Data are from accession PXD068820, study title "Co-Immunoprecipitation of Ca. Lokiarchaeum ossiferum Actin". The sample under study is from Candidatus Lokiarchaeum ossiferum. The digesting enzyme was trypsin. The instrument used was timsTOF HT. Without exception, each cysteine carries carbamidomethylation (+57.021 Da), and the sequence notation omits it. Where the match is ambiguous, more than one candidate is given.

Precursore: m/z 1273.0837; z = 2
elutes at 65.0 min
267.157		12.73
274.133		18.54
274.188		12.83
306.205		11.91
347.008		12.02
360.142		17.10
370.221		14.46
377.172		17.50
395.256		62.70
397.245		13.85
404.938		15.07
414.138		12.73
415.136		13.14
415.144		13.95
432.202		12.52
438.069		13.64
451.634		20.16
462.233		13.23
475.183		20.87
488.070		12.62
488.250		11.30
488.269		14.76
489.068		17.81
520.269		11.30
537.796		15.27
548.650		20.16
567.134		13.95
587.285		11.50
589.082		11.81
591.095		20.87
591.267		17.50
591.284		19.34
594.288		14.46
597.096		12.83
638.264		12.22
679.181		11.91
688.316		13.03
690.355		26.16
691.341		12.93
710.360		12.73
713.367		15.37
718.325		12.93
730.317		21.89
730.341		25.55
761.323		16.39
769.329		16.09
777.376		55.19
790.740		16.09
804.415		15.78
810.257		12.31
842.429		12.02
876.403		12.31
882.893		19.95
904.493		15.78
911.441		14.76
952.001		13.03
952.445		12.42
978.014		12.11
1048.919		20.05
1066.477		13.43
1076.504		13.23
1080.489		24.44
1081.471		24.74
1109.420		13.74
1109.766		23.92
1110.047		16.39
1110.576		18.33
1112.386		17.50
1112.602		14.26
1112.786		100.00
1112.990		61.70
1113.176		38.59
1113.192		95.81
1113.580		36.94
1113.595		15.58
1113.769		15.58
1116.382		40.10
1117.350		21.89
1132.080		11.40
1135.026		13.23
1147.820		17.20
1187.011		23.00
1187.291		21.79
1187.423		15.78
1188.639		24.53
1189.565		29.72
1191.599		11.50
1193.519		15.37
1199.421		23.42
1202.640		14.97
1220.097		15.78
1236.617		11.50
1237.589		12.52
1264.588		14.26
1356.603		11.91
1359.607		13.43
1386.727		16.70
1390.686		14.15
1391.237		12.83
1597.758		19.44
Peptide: SVSLTCMIN[Ammonia-loss]GFYPSDISVEWEK (35%)
Ions assigned: 777.376 [y6+], 1189.565 [y10+], 690.355 [y5+], 591.284 [y4+], 761.323 [b7-H2O+], 1193.519 [b11+], 488.269 [b5+], 1264.588 [precursor-NH3++], 462.233 [y3+], 1356.603 [b12+]